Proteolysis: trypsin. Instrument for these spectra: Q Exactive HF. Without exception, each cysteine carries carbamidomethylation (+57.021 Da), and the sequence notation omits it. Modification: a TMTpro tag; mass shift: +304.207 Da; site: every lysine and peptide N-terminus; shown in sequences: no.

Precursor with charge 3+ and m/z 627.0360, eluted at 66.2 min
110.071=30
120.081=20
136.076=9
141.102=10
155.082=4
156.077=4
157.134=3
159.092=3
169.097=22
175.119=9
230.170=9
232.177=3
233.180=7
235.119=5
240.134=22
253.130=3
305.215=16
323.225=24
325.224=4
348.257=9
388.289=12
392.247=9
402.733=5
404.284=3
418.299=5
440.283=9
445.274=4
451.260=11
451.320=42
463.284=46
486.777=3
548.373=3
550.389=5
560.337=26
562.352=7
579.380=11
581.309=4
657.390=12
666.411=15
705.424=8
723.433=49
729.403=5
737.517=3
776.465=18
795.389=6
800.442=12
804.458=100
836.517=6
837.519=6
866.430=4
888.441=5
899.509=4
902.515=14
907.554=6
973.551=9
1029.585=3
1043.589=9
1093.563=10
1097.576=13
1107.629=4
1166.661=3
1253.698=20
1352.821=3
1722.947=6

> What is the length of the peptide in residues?
13 residues.

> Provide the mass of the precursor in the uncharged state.
The neutral mass is 1878.086 Da, from (m/z − 1.00728) × 3.

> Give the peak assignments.
120.081: immonium F
141.102: AP-CO internal
169.097: AP internal
240.134: PAA internal
305.215: whole tag
392.247: b1
445.274: b2-H2O
451.320: y1
463.284: b2
560.337: b3
562.352: y2-NH3
579.380: y2
581.309: PPFPAA internal
657.390: b4
666.411: y3
705.424: y4-H2O
723.433: y4
776.465: a5
804.458: b5
836.517: y5
837.519: y5 isotope
907.554: y6
1043.589: b8

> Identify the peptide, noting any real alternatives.
1. SAPPFPAAIGSQK, 0.99

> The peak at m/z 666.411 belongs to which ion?
Identity of m/z 666.411: y3 - the last 3 residues (SQK), charge 1+.

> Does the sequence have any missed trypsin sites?
Missed cleavages: none.

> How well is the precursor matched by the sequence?
Calculated m/z: 627.0360; error: +0.1 ppm.